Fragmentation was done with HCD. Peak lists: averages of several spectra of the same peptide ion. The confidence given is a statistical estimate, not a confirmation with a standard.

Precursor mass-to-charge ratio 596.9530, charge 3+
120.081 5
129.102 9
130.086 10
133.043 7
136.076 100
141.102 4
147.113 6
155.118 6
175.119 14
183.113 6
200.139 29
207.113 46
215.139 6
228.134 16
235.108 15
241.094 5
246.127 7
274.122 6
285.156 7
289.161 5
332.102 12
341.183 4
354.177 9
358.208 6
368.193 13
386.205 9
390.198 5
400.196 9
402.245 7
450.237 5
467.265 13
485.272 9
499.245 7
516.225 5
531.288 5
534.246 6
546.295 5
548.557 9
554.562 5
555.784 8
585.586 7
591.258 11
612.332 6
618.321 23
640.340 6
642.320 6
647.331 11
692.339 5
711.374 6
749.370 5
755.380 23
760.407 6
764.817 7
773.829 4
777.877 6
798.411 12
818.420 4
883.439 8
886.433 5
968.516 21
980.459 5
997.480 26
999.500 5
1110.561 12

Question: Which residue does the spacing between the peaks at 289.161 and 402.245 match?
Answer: With a residue mass of 113.084, leucine or isoleucine (L/I) matches the gap of 113.084.

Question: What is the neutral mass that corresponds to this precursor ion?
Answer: The calculation (m/z − 1.00728) × 3 returns 1787.837 Da.

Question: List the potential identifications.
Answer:
1. YAGNC[Carbamidomethyl]LINQHSEINR	99%

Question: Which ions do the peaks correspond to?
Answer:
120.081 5 ?
129.102 9 ?
130.086 10 ?
133.043 7 Imm-C(cam)
136.076 100 Imm-Y
141.102 4 ?
147.113 6 ?
155.118 6 ?
175.119 14 y1
183.113 6 ?
200.139 29 IN-28 internal
207.113 46 a2
215.139 6 ?
228.134 16 IN internal
235.108 15 b2
241.094 5 ?
246.127 7 ?
274.122 6 b3-18
285.156 7 ?
289.161 5 y2
332.102 12 GNC[Carbamidomethyl] internal
341.183 4 ?
354.177 9 ?
358.208 6 ?
368.193 13 ?
386.205 9 ?
390.198 5 ?
400.196 9 ?
402.245 7 y3
450.237 5 ?
467.265 13 ?
485.272 9 ?
499.245 7 y8^2+
516.225 5 ?
531.288 5 y4
534.246 6 ?
546.295 5 ?
548.557 9 ?
554.562 5 ?
555.784 8 y9^2+
585.586 7 ?
591.258 11 ?
612.332 6 y10^2+
618.321 23 y5
640.340 6 ?
642.320 6 ?
647.331 11 ?
692.339 5 y11^2+
711.374 6 ?
749.370 5 y12^2+
755.380 23 y6
760.407 6 ?
764.817 7 ?
773.829 4 ?
777.877 6 y13^2+
798.411 12 ?
818.420 4 ?
883.439 8 y7
886.433 5 ?
968.516 21 ?
980.459 5 y8-17
997.480 26 y8
999.500 5 ?
1110.561 12 y9

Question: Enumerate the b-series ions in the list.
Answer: b2.

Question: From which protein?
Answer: Dimethyl sulfoxide reductase DmsA (dmsA, P18775), residues 481 to 495.

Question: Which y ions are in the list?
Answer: y1, y2, y3, y4, y5, y6, y7, y8, y9, y10, y11, y12 and y13.

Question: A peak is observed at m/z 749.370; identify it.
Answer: Assignment for m/z 749.370: y12^2+, i.e. the last 12 residues (NCLINQHSEINR), charge 2+.